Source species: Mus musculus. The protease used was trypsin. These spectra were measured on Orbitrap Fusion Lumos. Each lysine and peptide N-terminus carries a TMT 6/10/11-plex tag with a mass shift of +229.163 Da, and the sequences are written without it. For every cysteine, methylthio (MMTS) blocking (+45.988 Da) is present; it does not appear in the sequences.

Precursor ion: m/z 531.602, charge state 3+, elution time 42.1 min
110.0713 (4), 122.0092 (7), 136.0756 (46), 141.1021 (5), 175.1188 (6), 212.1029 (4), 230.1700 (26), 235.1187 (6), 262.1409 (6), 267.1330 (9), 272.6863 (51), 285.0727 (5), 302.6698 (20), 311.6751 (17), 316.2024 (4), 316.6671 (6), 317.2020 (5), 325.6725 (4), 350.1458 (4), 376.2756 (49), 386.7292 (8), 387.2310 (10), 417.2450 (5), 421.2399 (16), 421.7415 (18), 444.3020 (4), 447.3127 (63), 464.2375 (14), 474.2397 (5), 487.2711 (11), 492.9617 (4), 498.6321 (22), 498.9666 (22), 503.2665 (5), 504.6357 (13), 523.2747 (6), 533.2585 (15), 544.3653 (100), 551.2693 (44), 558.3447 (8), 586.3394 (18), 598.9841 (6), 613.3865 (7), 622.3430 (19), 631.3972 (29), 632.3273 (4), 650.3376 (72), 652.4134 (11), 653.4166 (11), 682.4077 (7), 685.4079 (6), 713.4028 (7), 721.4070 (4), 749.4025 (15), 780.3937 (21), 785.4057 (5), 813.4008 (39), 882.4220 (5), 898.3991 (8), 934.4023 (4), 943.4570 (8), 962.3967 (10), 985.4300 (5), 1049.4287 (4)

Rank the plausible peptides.
SM[Oxidation]SVYCSPAK
Certainty: very high
Close rivals: none in contention

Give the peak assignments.
y(3)+ 544.37; b(4)+ 650.34; y(2)+ 447.31; y(3)++ 272.69; y(1)+ 376.28; Y immonium 136.08; b(3)+ 551.27; b(5)+ 813.40; y(4)+ 631.40; cleaved tag 230.17; y(5)+ 780.39; a(4)+ 622.34; b(4)-CH4SO+ 586.34; b(3)-H2O+ 533.26; b(5)-CH4SO+ 749.40; b(2)+ 464.24; b(3)-CH4SO+ 487.27; b(6)+ 962.40; b(6)-CH4SO+ 898.40; y(6)+ 943.46; y(4)-H2O+ 613.39; a(3)+ 523.27; b(1)+ 317.20; a(5)+ 785.41; b(7)-CH4SO+ 985.43; b(4)-H2O+ 632.33; y(4)++ 316.20; b(7)+ 1049.43; a(6)+ 934.40